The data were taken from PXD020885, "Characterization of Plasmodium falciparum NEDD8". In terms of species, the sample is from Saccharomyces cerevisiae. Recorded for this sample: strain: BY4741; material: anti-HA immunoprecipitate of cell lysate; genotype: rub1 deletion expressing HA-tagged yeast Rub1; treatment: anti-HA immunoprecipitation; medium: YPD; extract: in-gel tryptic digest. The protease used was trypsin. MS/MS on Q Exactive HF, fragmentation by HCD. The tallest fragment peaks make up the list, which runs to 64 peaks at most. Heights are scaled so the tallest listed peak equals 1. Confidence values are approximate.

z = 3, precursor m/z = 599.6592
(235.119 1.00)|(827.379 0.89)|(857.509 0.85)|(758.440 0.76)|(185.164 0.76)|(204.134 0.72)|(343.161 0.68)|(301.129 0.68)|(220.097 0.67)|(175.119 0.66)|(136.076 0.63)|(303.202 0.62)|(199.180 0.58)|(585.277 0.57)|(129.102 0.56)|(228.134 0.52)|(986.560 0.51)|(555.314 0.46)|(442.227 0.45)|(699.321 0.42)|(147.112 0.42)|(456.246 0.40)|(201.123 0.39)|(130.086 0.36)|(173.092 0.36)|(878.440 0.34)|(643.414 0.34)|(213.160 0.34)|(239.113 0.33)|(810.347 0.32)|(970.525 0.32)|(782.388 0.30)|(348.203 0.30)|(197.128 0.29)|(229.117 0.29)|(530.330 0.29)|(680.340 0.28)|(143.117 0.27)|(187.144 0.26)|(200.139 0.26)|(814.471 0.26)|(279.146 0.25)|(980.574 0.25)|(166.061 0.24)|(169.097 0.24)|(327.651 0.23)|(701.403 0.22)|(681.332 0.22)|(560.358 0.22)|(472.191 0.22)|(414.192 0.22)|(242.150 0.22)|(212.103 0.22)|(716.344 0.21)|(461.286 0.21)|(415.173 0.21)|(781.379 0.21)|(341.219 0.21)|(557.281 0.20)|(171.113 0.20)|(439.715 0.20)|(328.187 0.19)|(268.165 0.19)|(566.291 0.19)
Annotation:
mz,ion
147.112,y1 +K
204.134,y2 +G
303.202,y3 +V
530.330,y5 +NI
643.414,y6 +L
758.440,y7 +D
857.509,y8 +V
301.129,b2 +YH
415.173,b3 +N
472.191,b4 +G
585.277,b5 +L
699.321,b6 +N
827.379,b7 +Q
414.192,b7 2+
129.102,y1-H2O
130.086,y1-NH3
810.347,b7-NH3
557.281,a5
328.187,int. IVD
341.219,int. QIV
343.161,int. DLN
442.227,int. VDLN
456.246,int. QIVD
136.076,Y immonium
Putative IDs:
  YHNGLNQIVDLNIVGK	secure
PTMs: none; Precursor mass error: -1.3 ppm; Intensity explained: 45%; Bonds covered: 13 of 15; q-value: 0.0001; Protein: SCF-associated factor 1 (SAF1, P38352); Position in protein: 490-505; Residues the ladder does not order: Y1-H2, N12-I13